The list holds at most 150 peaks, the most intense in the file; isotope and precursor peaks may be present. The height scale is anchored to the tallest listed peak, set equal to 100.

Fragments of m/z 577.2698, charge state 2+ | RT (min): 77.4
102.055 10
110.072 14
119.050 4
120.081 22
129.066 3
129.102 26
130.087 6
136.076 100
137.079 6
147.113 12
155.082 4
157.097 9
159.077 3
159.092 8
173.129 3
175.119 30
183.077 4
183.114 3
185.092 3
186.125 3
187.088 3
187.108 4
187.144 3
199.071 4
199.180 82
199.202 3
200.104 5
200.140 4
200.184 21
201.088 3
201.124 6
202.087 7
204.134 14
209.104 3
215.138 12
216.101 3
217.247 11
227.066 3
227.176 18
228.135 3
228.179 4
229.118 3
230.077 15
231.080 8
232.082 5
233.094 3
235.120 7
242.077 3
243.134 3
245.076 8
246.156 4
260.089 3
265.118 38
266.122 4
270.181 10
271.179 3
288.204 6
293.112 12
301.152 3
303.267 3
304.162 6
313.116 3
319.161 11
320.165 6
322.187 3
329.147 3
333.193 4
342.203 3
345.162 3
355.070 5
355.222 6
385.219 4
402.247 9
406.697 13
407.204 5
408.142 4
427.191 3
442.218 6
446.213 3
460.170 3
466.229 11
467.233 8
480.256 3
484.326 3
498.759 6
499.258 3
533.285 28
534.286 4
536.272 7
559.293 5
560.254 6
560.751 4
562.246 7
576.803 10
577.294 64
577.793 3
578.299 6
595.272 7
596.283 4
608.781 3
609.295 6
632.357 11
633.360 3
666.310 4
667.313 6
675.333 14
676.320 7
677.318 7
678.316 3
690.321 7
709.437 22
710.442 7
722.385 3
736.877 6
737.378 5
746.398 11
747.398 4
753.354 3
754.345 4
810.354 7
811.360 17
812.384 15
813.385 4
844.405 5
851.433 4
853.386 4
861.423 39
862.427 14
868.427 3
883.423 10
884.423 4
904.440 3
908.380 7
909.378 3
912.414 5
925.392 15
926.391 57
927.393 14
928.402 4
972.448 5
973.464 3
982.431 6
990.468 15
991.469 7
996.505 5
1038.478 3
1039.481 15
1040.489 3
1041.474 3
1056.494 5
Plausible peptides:
1. YEN[Deamidated]NVMNIR: very high, 99%
Calculated mass: 1152.5234 Da
Precursor mass error: +1.5 ppm
Bonds covered: 8 of 8
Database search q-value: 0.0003
Residues whose order the peaks leave open: none
Fragment ions:
m/z 102.055: imm. E
m/z 136.076: imm. Y
m/z 137.079: imm. Y 13C
m/z 175.119: y1
m/z 265.118: a2
m/z 266.122: a2 13C
m/z 271.179: y2-NH3
m/z 288.204: y2
m/z 293.112: b2
m/z 329.147: N[Deamidated]NV internal
m/z 345.162: NVM internal
m/z 385.219: y3-NH3
m/z 402.247: y3
m/z 408.142: b3
m/z 533.285: y4
m/z 534.286: y4 13C
m/z 632.357: y5
m/z 633.360: y5 13C
m/z 746.398: y6
m/z 747.398: y6 13C
m/z 844.405: y7-NH3
m/z 861.423: y7
m/z 862.427: y7 13C
m/z 972.448: y8-H2O
m/z 990.468: y8
m/z 991.469: y8 13C

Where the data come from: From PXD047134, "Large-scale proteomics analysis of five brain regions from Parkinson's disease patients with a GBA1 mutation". The sample was sourced from Homo sapiens. Sample conditions: material: brain tissue; clinical group: idiopathic Parkinson's disease. Protease: trypsin. Which instrument and fragmentation? Q Exactive HF and HCD.